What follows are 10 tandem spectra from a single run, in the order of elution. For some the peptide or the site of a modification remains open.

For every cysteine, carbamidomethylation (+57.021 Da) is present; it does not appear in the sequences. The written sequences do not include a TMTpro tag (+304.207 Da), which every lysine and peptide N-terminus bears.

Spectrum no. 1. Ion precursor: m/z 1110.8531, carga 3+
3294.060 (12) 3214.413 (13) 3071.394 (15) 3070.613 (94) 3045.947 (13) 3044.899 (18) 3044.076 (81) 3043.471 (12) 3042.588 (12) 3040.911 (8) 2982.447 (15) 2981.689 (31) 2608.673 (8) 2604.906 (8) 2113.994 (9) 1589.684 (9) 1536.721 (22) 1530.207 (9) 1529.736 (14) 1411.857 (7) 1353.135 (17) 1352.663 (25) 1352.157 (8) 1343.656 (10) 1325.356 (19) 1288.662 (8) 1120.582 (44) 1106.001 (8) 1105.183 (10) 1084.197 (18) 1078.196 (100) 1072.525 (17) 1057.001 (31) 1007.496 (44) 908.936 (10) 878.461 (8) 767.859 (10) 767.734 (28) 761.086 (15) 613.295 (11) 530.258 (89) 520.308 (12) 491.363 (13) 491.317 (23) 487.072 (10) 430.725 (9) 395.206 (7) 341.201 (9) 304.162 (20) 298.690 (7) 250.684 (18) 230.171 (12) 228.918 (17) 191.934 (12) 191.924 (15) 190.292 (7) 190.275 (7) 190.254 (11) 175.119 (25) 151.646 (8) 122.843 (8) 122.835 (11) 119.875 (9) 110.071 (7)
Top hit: SQEGTAEIPAECQEEHSKT[Phospho]PEER (confidence 85%) / SQEGTAEIPAECQEEHS[Phospho]KTPEER (confidence 5%)
Ion assignments under the best match:
110.07 imm. H
175.12 y1
304.16 y2
520.31 b2
530.26 y4
613.30 y5-H3PO4
878.46 b6
1007.50 b7
1057.00 y15-H3PO4++
1078.20 precursor-H3PO4+++
1105.18 precursor-NH3+++
1106.00 y15++
1120.58 b8
1288.66 b10
1352.16 b19-H3PO4++
1529.74 b22-H3PO4++

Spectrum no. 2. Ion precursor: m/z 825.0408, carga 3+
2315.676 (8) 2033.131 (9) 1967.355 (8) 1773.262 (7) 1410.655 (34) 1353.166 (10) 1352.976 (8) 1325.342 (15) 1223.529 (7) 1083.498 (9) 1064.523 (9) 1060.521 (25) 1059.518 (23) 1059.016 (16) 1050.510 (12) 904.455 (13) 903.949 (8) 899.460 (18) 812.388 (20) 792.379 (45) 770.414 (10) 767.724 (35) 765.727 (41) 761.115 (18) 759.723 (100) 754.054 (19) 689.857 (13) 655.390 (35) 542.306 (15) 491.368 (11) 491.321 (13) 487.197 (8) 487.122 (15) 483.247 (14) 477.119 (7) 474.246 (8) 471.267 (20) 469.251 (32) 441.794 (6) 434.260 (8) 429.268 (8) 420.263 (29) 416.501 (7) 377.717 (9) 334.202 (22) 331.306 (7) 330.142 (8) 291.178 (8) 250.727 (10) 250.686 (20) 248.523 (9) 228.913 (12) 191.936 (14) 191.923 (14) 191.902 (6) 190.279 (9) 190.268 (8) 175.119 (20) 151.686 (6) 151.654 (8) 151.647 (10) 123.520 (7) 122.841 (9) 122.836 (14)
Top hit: RHS[Phospho]SLPTES[Phospho]DEDIAPAQR (confidence 85%) / RHS[Phospho]SLPT[Phospho]ESDEDIAPAQR (confidence 10%)
Ion assignments under the best match:
175.12 y1
291.18 b2-NH3++
334.20 b3-H3PO4++
377.72 b4-H3PO4++
434.26 b5-H3PO4++
471.27 y4
474.25 b5-H2O++
483.25 b5++
542.31 y5
655.39 y6
770.41 y7
792.38 precursor-H3PO4+++
899.46 y8
1083.50 y10-H3PO4
1410.66 y13-H3PO4

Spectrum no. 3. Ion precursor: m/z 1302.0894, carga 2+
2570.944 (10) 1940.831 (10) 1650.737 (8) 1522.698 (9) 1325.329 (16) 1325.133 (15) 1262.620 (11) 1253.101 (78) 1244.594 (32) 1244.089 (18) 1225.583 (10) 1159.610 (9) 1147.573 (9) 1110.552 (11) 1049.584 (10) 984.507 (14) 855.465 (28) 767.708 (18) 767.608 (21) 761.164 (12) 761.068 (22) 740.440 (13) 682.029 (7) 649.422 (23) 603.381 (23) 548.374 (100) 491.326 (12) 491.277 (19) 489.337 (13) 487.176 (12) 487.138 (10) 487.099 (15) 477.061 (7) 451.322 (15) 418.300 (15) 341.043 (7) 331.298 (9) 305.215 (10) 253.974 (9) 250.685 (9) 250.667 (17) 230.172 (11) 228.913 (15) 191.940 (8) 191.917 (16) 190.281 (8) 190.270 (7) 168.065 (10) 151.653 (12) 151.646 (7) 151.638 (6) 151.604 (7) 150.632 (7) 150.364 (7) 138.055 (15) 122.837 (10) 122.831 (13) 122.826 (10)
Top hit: LANHDEGS[Phospho]DDEEEETPK (confidence 70%) / LANHDEGSDDEEEET[Phospho]PK (confidence 25%)
Ion assignments under the best match:
305.22 whole tag
418.30 b1
451.32 y1
489.34 b2
548.37 y2
603.38 b3
649.42 y3
740.44 b4
855.47 b5
984.51 b6
1110.55 b8-H3PO4
1147.57 y7-H2O
1225.58 b9-H3PO4
1253.10 precursor-H3PO4++
1262.62 y8-H2O
1650.74 y12-H3PO4

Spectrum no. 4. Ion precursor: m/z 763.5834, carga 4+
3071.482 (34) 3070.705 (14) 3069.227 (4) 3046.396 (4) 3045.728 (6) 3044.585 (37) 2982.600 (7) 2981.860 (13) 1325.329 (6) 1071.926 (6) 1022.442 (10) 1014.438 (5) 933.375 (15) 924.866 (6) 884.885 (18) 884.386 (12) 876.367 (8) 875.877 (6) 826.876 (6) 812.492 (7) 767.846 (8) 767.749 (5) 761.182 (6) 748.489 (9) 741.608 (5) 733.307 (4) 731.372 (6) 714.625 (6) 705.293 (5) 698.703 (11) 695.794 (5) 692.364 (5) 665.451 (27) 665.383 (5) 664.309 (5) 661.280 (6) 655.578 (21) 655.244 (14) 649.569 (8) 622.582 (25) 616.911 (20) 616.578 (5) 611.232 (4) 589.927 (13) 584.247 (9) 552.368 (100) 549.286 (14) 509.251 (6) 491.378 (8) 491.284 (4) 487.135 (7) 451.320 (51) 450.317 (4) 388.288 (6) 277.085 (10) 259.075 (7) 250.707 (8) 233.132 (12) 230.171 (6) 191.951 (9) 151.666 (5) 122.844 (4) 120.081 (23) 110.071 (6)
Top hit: EDDRS[Phospho]QHS[Phospho]SGNGNDFEM[Oxidation]ITK (confidence 95%)
Ion assignments:
110.07 imm. H
120.08 imm. F
451.32 y1
509.25 b6-H3PO4++
549.29 b2
552.37 y2
655.24 b14+++
655.58 b14+++ iso1
661.28 b8-H3PO4++
664.31 b3
665.45 y3
733.31 b10-H3PO4++
748.49 y4-CH4SO
812.49 y4
933.38 b14-H3PO4++

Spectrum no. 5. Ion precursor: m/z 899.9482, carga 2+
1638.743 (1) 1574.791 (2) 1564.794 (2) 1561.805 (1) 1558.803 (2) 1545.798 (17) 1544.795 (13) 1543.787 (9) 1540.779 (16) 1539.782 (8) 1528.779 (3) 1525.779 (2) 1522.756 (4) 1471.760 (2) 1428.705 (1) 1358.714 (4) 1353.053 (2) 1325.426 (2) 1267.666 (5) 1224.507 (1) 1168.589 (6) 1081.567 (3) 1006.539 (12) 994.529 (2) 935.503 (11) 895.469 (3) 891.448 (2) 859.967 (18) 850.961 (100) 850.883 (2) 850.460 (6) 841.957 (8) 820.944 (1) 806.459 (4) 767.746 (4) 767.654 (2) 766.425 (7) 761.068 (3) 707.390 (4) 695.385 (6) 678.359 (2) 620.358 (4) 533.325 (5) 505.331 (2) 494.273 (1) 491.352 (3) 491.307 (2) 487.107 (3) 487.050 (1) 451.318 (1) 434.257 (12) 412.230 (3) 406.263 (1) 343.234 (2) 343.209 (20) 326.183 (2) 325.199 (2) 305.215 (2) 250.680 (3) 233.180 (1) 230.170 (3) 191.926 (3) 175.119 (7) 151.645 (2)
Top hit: EVSSVEAPSVS[Phospho]PAR (confidence 95%)
Ion assignments:
175.12 y1
305.22 whole tag
325.20 y3-H2O
326.18 y3-NH3
343.21 y3
406.26 a1
412.23 y4-H3PO4
434.26 b1
505.33 a2
533.33 b2
620.36 b3
695.39 y7-H3PO4
707.39 b4
766.43 y8-H3PO4
806.46 b5
850.96 precursor-H3PO4++
895.47 y9-H3PO4
935.50 b6
994.53 y10-H3PO4
1006.54 b7
1081.57 y11-H3PO4
1168.59 y12-H3PO4
1267.67 y13-H3PO4
1358.71 b11-H3PO4

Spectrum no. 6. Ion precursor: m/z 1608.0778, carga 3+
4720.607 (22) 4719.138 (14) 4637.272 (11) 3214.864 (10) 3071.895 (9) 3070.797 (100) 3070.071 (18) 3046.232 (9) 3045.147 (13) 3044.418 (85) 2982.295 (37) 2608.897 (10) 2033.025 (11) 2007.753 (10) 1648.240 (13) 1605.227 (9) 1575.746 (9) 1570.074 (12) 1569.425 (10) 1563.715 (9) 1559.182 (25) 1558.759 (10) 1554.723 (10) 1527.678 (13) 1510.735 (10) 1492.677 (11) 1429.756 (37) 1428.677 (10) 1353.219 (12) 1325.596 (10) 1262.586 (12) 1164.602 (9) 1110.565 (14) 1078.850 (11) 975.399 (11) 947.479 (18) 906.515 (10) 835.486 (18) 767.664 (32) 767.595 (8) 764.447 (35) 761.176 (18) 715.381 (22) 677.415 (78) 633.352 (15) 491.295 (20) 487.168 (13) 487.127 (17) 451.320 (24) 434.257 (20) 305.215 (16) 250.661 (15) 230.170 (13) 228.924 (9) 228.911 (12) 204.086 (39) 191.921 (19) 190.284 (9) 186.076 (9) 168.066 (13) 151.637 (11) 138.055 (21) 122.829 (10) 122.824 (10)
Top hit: EAQGQEGEEAEEGEEKEEEEGAAATS[Phospho]PPAEEAASPEK (confidence 85%) / something unlisted (confidence 15%)
Ion assignments:
305.22 whole tag
434.26 b1
451.32 y1
633.35 b3
677.42 y3
715.38 y11++
764.45 y4
835.49 y5
906.52 y6
947.48 b6
1164.60 y8
1262.59 b9
1429.76 y11
1527.68 b23++
1554.72 b24-NH3++
1605.23 b25-NH3++
1648.24 b26-H3PO4++

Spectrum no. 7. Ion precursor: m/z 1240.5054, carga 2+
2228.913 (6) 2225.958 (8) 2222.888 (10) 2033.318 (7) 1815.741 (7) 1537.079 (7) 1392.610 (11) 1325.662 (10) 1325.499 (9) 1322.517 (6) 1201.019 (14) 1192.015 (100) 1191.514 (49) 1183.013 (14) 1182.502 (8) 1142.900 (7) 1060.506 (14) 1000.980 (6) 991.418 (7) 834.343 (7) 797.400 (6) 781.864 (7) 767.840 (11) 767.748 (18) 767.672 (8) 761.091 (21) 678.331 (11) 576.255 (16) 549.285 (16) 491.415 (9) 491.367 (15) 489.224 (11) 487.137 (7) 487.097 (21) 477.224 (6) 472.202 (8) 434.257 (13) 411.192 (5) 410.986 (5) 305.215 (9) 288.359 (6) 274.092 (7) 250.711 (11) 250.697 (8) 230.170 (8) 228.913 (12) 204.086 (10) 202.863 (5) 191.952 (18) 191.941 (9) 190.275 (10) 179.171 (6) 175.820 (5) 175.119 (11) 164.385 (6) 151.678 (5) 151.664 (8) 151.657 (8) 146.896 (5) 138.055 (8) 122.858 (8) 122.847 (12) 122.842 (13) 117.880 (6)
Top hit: EDES[Phospho]EDESDILEESPCGR (confidence 85%) / EDESEDES[Phospho]DILEESPCGR (confidence 10%)
Ion assignments under the best match:
175.12 y1
305.22 whole tag
434.26 b1
472.20 y4-NH3
489.22 y4
549.29 b2
576.26 y5
678.33 b3
834.34 y7
991.42 b6-H3PO4
1060.51 y9
1191.51 precursor-H3PO4++
1192.02 precursor-H3PO4++ iso1
1322.52 b9-H3PO4

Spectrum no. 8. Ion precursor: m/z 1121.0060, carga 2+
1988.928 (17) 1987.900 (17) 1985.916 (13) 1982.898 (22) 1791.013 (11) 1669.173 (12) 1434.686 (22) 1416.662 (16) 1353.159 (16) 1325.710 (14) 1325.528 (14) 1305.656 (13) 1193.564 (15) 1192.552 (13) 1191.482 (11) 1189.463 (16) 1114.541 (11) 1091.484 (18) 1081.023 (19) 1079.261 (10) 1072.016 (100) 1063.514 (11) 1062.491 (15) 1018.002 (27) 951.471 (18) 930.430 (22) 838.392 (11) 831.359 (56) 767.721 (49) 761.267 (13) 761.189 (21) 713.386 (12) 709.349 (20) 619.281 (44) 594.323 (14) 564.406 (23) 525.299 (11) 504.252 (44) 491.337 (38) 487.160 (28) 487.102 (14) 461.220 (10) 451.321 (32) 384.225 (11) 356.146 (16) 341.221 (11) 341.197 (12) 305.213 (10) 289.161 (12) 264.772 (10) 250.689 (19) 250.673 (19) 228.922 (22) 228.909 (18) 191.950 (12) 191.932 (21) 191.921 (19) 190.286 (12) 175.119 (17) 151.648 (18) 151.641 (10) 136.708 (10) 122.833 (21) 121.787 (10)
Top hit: GYS[Phospho]DEIYVVPDDSQNR (confidence 99%)
Ion assignments:
175.12 y1
289.16 y2
305.21 whole tag
504.25 y4
525.30 b2
594.32 b3-H3PO4
619.28 y5
709.35 b4-H3PO4
831.36 y7
838.39 b5-H3PO4
930.43 y8
951.47 b6-H3PO4
1072.02 precursor-H3PO4++
1114.54 b7-H3PO4
1192.55 y10
1193.56 y10 iso1
1305.66 y11
1416.66 y12-H2O
1434.69 y12

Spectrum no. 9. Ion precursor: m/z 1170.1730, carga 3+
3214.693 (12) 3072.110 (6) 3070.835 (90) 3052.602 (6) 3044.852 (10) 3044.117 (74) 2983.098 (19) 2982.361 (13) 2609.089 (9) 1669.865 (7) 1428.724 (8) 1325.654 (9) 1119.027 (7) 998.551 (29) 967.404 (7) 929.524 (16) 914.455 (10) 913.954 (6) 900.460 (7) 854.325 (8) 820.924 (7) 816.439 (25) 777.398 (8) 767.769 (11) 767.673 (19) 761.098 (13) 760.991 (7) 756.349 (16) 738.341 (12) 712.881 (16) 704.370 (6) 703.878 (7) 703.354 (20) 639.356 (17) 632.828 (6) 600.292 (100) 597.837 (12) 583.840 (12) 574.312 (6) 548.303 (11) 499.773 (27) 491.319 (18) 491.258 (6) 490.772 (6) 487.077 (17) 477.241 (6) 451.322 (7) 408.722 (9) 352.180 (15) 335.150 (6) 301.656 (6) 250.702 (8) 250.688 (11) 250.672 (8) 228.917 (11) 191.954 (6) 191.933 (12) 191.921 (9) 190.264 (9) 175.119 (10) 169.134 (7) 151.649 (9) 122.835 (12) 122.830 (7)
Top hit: CHTLLS[Phospho]PVTEESGEEGTNSEISS[Phospho]PPACR (confidence 90%) / CHTLLS[Phospho]PVTEESGEEGTNSEIS[Phospho]SPPACR (confidence 10%)
Ion assignments under the best match:
175.12 y1
301.66 b2++
335.15 y2
352.18 b3++
408.72 b4++
499.77 b6-H3PO4++
548.30 b7-H3PO4++
574.31 a2
597.84 b8-H3PO4++
600.29 y5
703.35 b3
712.88 b10-H3PO4++
756.35 y7-H3PO4
777.40 b11-H3PO4++
816.44 b4
820.92 b12-H3PO4++
854.33 y7
913.95 b14-H3PO4++
914.46 b14-H3PO4++ iso1
929.52 b5
967.40 y8
998.55 b6-H3PO4

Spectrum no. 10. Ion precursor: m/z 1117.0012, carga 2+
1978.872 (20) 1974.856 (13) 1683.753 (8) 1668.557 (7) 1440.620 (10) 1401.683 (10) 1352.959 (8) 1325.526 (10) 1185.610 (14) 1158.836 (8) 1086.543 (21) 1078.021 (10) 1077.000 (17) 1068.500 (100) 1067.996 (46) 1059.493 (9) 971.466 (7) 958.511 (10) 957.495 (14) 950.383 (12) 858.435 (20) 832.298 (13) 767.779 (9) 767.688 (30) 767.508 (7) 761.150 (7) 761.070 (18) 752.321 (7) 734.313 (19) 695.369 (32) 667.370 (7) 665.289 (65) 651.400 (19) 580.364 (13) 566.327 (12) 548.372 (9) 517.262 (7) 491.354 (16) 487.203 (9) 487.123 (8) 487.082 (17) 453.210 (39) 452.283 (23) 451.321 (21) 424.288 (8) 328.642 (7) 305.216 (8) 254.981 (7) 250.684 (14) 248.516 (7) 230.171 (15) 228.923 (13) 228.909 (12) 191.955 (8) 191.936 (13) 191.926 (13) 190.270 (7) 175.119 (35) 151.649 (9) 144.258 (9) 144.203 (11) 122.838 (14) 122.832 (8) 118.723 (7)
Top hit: FNEYVEVTDS[Phospho]PDYDR (confidence 90%)
Ion assignments:
175.12 y1
305.22 whole tag
424.29 a1
452.28 b1
453.21 y3
566.33 b2
665.29 y5
667.37 a3
695.37 b3
734.31 y6-H3PO4
858.44 b4
950.38 y8-H3PO4
957.50 b5
1068.00 precursor-H3PO4++
1068.50 precursor-H3PO4++ iso1
1086.54 b6
1185.61 b7
1401.68 b9
1440.62 y12-H3PO4

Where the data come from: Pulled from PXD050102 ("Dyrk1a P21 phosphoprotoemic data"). The analysed material came from Mus musculus. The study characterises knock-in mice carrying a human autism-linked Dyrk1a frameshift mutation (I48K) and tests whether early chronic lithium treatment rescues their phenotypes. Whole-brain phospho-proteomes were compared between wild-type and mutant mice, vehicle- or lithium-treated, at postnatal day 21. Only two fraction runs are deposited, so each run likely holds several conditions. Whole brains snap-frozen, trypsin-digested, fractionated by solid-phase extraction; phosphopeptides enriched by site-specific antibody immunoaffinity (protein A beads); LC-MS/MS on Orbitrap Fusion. Recorded for this sample: material: whole brain; time: postnatal day 21; extract: phosphopeptide immunoaffinity enrichment. Digest: trypsin. Setup: Orbitrap Fusion, HCD.